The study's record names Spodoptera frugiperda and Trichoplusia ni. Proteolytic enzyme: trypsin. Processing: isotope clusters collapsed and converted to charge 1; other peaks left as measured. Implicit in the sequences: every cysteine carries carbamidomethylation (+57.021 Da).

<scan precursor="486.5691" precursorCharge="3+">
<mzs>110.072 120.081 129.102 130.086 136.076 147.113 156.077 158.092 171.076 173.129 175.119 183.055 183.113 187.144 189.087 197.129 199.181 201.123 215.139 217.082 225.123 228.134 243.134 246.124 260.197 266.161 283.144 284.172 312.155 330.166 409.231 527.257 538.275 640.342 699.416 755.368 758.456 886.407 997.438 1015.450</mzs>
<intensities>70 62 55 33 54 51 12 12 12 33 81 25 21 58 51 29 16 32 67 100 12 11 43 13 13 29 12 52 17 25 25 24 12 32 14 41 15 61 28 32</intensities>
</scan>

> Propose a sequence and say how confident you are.
ISELEMDLNEHK (confidence 99%)

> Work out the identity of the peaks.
{"110.072": "Imm-H", "886.407": "y(7)+", "129.102": "y(1)-H2O+", "284.172": "y(2)+", "147.113": "y(1)+", "755.368": "y(6)+", "173.129": "a(2)+", "130.086": "y(1)-NH3+", "1015.450": "y(8)+", "201.123": "b(2)+", "640.342": "y(5)+", "266.161": "y(2)-H2O+", "997.438": "y(8)-H2O+", "330.166": "b(3)+", "527.257": "y(4)+", "183.113": "b(2)-H2O+", "312.155": "b(3)-H2O+"}